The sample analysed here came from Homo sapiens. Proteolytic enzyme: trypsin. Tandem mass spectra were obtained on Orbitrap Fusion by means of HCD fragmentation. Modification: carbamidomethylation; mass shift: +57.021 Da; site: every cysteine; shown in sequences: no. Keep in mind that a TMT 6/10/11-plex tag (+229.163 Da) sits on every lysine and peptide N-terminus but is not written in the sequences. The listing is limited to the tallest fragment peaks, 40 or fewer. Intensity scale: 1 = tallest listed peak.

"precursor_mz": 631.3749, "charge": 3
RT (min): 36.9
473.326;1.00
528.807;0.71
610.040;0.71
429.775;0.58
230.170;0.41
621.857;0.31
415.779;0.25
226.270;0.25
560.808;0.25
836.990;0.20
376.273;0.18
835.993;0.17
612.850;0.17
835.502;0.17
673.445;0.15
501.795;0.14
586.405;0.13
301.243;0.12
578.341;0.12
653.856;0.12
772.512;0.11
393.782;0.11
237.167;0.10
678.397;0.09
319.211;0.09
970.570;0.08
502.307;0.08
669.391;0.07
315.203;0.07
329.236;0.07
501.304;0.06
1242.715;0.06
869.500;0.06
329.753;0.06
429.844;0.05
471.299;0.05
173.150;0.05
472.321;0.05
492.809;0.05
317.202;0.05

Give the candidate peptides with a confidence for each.
VKGDM[Oxidation]DVSLPK
Conf.: 0.99

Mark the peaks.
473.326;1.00 y2
528.807;0.71 ?
610.040;0.71 precursor-CH4SO+++
429.775;0.58 b4++
230.170;0.41 intact tag
621.857;0.31 ?
415.779;0.25 ?
226.270;0.25 ?
560.808;0.25 b6++
836.990;0.20 ?
376.273;0.18 y1
835.993;0.17 ?
612.850;0.17 ?
835.502;0.17 ?
673.445;0.15 y4
501.795;0.14 ?
586.405;0.13 y3
301.243;0.12 a1
578.341;0.12 ?
653.856;0.12 b8++
772.512;0.11 y5
393.782;0.11 ?
237.167;0.10 y2++
678.397;0.09 ?
319.211;0.09 ?
970.570;0.08 y7-CH4SO
502.307;0.08 ?
669.391;0.07 ?
315.203;0.07 ?
329.236;0.07 b1
501.304;0.06 ?
1242.715;0.06 ?
869.500;0.06 ?
329.753;0.06 ?
429.844;0.05 ?
471.299;0.05 ?
173.150;0.05 ?
472.321;0.05 ?
492.809;0.05 ?
317.202;0.05 ?

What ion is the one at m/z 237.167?
That's y2++ at m/z 237.167, in other words the last 2 residues (PK), charge 2+.

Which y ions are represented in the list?
y1, y2, y3, y4 and y5.